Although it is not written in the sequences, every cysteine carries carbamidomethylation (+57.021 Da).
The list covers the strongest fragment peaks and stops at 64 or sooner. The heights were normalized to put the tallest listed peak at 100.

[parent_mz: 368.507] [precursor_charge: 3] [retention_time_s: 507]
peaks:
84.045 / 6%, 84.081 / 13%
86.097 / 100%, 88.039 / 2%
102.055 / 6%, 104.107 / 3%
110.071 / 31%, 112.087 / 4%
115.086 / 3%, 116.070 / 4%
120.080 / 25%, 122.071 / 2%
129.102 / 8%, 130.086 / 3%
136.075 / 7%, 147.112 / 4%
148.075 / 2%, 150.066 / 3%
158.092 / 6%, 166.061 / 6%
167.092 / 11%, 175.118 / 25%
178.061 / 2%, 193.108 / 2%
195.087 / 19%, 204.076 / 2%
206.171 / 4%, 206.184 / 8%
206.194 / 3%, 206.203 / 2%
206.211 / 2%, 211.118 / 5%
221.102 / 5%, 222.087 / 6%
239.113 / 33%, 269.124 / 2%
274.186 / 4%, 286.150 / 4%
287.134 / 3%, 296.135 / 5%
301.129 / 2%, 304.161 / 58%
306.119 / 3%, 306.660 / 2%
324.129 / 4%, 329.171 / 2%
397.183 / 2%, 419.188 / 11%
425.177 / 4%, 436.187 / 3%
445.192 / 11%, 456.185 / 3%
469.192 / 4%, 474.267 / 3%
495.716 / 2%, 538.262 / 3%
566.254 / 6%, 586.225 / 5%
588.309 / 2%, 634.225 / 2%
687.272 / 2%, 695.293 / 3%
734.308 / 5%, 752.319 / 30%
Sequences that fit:
#1 ITHGQ[Deamidated]FDER: high, 99%
Theoretical neutral mass: 1102.5043 Da
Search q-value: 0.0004
Organism: Mus musculus
Observed mass: 1102.499 Da
Stretches of unproven order: none
Ion assignments:
175.118 y1 +R
304.161 y2 +E
419.188 y3 +D
566.254 y4 +F
695.293 y5 +Q[Deamidated]
752.319 y6 +G
445.192 y7++ +H
495.716 y8++ +T
538.262 b5
158.092 y1-NH3
286.150 y2-H2O
287.134 y2-NH3
734.308 y6-H2O
436.187 y7-H2O++
167.092 internal HG-CO
195.087 internal HG
211.118 internal TH-CO
221.102 internal TH-H2O
239.113 internal TH
296.135 internal THG
324.129 internal HGQ[Deamidated]
425.177 internal THGQ[Deamidated]
84.045 immonium E-H2O
86.097 immonium L/I
88.039 immonium D
102.055 immonium E
110.071 immonium H
112.087 immonium R-NH3
120.080 immonium F

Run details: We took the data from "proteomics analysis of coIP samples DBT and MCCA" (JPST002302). The sample was taken from Mus musculus. Conditions of this sample: genotype: wild type; treatment: anti-MCCA antibody pull-down. Digestion of the proteins employed trypsin. The measurements used Q Exactive as the mass spectrometer and HCD for fragmentation.